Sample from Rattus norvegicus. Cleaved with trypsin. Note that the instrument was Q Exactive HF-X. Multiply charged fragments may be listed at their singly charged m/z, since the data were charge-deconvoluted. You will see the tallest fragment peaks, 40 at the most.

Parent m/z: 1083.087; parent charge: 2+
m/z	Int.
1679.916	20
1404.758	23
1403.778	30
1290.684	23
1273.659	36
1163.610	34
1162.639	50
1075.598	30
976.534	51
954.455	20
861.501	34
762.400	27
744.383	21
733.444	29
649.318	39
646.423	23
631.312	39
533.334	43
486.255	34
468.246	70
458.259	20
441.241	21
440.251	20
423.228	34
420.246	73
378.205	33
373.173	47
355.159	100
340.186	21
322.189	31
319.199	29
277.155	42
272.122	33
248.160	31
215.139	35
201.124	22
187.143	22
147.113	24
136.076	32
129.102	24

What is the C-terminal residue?
K (lysine).

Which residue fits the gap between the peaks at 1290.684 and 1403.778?
That is a gap of 113.094, so it matches leucine or isoleucine (L/I) (residue mass 113.084).

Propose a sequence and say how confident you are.
DGVTLYLLQSVDQSLLTATK - firm, 99%

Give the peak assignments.
b4-H2O at 355.16, y4 at 420.25, b5-H2O at 468.25, y9 at 976.53, y11 at 1162.64, b4 at 373.17, y5 at 533.33, internal-LY at 277.16, b6-H2O at 631.31, b6 at 649.32, y12-NH3 at 1273.66, internal-TL at 215.14, b5 at 486.26, y8 at 861.50, b3 at 272.12, internal-TLY at 378.21, imm Y at 136.08, y2 at 248.16, y10 at 1075.60, y13 at 1403.78, y7 at 733.44, y3 at 319.20, b7 at 762.40, y1 at 147.11, y1-H2O at 129.10, y6 at 646.42, y12 at 1290.68, internal-TL-CO at 187.14, internal-VT at 201.12, b7-H2O at 744.38, a5 at 458.26, y15 at 1679.92

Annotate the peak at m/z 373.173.
mz=373.173; ion=b4; description=the first 4 residues (DGVT), charge 1+

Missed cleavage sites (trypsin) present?
Missed cleavages: none.

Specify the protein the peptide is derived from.
Structural maintenance of chromosomes flexible hinge domain containing 1 (Smchd1, A0A8I6GAU4), residues 179 to 198; it is shared, with other genes numbering 1.

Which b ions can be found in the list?
b3, b4, b5, b6 and b7.